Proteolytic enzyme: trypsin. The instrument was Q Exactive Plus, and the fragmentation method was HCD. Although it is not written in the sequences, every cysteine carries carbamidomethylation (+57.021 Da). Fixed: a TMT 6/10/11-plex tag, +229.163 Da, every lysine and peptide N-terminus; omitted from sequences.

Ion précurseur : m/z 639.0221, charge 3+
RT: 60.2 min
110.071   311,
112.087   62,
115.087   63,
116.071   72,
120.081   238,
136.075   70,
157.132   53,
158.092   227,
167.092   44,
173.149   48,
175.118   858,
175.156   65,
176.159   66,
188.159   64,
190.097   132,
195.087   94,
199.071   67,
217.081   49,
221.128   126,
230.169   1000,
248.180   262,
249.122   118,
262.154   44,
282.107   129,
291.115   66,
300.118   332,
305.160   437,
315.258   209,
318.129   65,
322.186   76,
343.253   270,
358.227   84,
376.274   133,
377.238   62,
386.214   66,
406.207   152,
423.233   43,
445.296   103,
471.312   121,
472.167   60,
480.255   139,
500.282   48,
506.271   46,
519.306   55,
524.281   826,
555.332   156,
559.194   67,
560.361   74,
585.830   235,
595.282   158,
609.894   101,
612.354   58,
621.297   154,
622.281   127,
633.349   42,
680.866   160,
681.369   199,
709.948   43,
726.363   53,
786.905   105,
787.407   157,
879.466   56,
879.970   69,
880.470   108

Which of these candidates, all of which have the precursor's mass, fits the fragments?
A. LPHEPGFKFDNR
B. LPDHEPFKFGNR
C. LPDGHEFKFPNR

It is C, LPDGHEFKFPNR. Compare the matched b and y ions: 3 for A, 5 for B and 8 for C.

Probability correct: 98%
What each peak is: imm(H) = 110.071, imm(R-NH3) = 112.087, imm(F) = 120.081, y1-NH3 = 158.092, y1 = 175.118, tag ion = 230.169, a1 = 315.258, b1 = 343.253, y3 = 386.214, y6(2+) = 519.306, b3 = 555.332, b4 = 612.354, prec-NH3(3+) = 633.349, y9(2+) = 680.866, y9(2+)+i = 681.369, y11(2+) = 786.905, y11(2+)+i = 787.407